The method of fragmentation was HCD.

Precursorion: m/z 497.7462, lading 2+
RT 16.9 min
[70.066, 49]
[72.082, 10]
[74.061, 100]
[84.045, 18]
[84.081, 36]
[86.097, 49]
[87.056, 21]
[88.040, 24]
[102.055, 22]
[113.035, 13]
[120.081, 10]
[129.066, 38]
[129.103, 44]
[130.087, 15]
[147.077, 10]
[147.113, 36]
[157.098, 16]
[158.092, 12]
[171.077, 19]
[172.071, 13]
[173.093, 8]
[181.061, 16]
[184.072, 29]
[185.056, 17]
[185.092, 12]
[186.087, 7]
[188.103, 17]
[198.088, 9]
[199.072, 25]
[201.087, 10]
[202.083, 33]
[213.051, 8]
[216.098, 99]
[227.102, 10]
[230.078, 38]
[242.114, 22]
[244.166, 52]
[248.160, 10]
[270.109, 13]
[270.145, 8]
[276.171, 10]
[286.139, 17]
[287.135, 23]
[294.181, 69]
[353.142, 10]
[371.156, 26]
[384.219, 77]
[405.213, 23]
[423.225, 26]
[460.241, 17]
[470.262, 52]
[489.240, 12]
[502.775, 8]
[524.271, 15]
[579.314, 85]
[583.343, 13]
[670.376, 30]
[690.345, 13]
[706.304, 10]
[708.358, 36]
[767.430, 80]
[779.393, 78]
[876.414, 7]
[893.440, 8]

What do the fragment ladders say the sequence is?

The precursor at m/z 497.7462 with charge 2+ has a neutral mass of 993.478 Da.

Starting from water plus a proton (19.018), the y series reads from the C-terminus:
y1 147.113: +128.095 = K
y2 294.181: +147.068 = F
y3 423.225: +129.044 = E
y? 579.314: +156.089 = possibly R, or G + V (order not shown)
y? 708.358: +129.044 = E
y? 779.393: +71.035 = A
y? 893.440: +114.047 = N
Beyond the last y ion, up to the whole peptide (MH+): 101.05 = T

The b ions, taken from the N-terminus, build up from a proton (1.007):
b2 216.098: +215.091 = possibly N + T, or Q + S (order not shown)
b3 287.135: +71.037 = A

Combined: TNAE[156.089]EFK. These steps give only the mass of each gap.

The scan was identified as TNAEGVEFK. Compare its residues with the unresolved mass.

GV weighs 156.090, for the gap of 156.089.
Total: 993.477 Da calculated, 993.478 Da from the precursor.

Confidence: 99%
Interpreted peaks:
72.082 imm(V)
74.061 a1
84.045 imm(E-H2O)
84.081 imm(K-NH3)
87.056 imm(N)
102.055 imm(E)
120.081 imm(F)
129.103 y1-H2O
130.087 y1-NH3
147.113 y1
157.098 int GV
158.092 int NA-CO
173.093 int AE-CO
186.087 int NA
188.103 a2
198.088 b2-H2O
199.072 b2-NH3
201.087 int AE
216.098 b2
270.109 b3-NH3
276.171 y2-H2O
286.139 int EGV
287.135 b3
294.181 y2
405.213 y3-H2O
423.225 y3
579.314 y5
690.345 y6-H2O
708.358 y6
779.393 y7
876.414 y8-NH3
893.440 y8